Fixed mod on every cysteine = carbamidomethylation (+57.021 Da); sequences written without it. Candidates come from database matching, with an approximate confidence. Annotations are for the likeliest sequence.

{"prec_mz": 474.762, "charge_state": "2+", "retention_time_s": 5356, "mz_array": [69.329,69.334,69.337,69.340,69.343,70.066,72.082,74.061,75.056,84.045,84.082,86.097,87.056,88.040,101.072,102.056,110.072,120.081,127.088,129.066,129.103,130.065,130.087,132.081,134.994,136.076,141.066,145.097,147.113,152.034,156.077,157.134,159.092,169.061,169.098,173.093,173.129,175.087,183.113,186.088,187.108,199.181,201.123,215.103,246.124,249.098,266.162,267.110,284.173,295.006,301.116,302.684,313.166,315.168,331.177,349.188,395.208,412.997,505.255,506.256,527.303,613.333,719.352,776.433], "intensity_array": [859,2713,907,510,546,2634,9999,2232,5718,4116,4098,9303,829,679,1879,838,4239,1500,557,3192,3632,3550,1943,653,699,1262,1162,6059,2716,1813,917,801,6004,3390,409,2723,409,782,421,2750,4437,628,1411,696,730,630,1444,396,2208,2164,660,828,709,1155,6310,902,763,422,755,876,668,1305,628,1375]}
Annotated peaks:
147.113 y1+ +K
349.188 y2+ +W(+15.99)
776.433 y6+
173.093 b2+ +TA
129.103 y1-H2O+
130.087 y1-NH3+
331.177 y2-H2O+
74.061 a1+
145.097 a2+
315.168 internal NSL
84.082 imm. K-NH3
86.097 imm. L/I
87.056 imm. N
159.092 imm. W
Putative peptide: TANSLLW(+15.99)K (outside chance, 30%)
Measured neutral mass: 947.509 Da

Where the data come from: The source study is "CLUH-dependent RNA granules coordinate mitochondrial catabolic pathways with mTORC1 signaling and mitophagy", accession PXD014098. The sample analysed here came from Mus musculus. Proteins extracted in 4% SDS, acetone precipitated, reduced/alkylated, LysC/trypsin digested, SDB-RPS StageTip desalted; Easy nLC 1000 with 50 cm C18 column, 240 min gradient, Q Exactive Plus DDA top10 HCD; MaxQuant LFQ. Experimental condition: material: primary hepatocytes; genotype: liver-specific Cluh knockout. The sample was digested using trypsin. Ions fragmented via HCD.